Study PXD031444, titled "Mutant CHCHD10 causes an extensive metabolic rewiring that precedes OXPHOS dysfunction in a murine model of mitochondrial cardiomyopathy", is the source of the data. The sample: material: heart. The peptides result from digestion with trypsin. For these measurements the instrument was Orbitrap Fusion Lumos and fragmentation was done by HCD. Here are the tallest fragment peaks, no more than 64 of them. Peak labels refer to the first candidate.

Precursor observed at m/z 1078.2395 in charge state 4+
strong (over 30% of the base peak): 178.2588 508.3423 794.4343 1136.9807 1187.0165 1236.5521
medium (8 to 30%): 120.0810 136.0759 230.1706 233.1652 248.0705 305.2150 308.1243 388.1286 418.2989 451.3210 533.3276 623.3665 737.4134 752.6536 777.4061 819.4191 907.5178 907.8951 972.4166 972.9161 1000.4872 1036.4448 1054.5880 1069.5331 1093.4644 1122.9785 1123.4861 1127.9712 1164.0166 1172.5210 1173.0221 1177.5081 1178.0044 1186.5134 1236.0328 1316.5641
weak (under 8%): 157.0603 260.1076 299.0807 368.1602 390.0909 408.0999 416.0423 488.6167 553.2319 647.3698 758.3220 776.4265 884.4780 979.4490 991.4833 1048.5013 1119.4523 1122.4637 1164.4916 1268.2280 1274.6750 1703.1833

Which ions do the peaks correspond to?
451.32 y1
508.34 y2
623.37 y3
737.41 y4
794.43 y5
907.52 y6
1054.59 y7
1274.68 y9
418.30 b1
533.33 b2
647.37 b3
819.42 b5
979.45 b6
907.90 b12^2
972.42 b13^2
1036.44 b14^2
1093.46 b15^2
1136.98 b16^2
1186.51 b17^2
776.43 y5-18
777.41 y5-17
1127.97 b16-18^2
1177.51 b17-18^2
1178.00 b17-17^2
248.07 C[+57.0215]S internal
260.11 VC[+57.0215] internal
308.12 SGY internal
368.16 GYF internal
390.09 C[+57.0215]SC[+57.0215]-18 internal
408.10 C[+57.0215]SC[+57.0215] internal
120.08 Imm-F
136.08 Imm-Y
305.22 tag ion
972.92 b13^2 isotope
1187.02 b17^2 isotope

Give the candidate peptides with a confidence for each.
[+304.2071]-LDNGDC[+57.0215]DQFC[+57.0215]REEQNSVVC[+57.0215]SC[+57.0215]ASGYFLGNDGK[+304.2071]
Match confidence: very high
Next best: nothing close

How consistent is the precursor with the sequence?
We calculate m/z 1078.2339, so the error is +5.2 ppm.

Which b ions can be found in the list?
b1, b2, b3, b5, b6, b12, b13, b14, b15, b16 and b17.

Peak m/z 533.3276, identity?
You are looking at b2 at m/z 533.3276, which corresponds to the first 2 residues (LD), charge 1+.

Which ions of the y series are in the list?
y1, y2, y3, y4, y5, y6, y7 and y9.